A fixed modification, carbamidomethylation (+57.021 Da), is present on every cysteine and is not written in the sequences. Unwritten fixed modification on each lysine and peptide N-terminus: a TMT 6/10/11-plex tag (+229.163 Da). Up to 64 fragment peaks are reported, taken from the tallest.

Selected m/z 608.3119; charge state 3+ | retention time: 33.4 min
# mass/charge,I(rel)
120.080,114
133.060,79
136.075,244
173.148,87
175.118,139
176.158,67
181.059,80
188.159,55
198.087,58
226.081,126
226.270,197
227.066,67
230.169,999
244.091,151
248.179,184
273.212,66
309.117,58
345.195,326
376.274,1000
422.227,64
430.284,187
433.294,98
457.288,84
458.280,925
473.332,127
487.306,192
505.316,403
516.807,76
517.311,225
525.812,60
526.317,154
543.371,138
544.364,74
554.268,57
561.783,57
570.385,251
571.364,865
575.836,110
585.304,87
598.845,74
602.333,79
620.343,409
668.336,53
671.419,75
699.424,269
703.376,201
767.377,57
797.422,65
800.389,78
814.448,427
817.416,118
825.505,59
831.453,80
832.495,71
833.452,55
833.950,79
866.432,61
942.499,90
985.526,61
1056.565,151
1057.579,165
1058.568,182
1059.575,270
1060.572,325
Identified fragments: y1+ 376.27; whole tag 230.17; b2+ 458.28; b3+ 571.36; b5+ 814.45; y3+ 620.34; y2+ 505.32; b1+ 345.20; b4+ 699.42; y4-CH4SO+ 703.38; y2-H2O+ 487.31; a2+ 430.28; int QD 244.09; a3+ 543.37; b6+ 942.50; y3-H2O+ 602.33; b5-NH3+ 797.42; y4+ 767.38
Proposed peptide: DLIQDQNM[Oxidation]DEK
Reliability: very high
Modified residues: oxidation on M8
Elemental formula: C70[13C]8H129N17[15N]2O28S
Calculated mass: 1821.9184 Da
Bond coverage: 10 of 10
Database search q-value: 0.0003
Organism: Homo sapiens

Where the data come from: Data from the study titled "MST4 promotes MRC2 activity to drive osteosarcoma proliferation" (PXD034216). In terms of species, the sample is from Homo sapiens. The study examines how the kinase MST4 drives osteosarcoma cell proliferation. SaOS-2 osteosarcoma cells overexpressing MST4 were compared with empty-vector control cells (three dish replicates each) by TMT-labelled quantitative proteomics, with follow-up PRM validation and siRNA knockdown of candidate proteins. Sample conditions: strain: SaOS-2; material: osteosarcoma cells; tmt mix: MST4 overexpression and empty vector control, three replicates each. Cleavage enzyme: trypsin. Instrument: Orbitrap Fusion, HCD.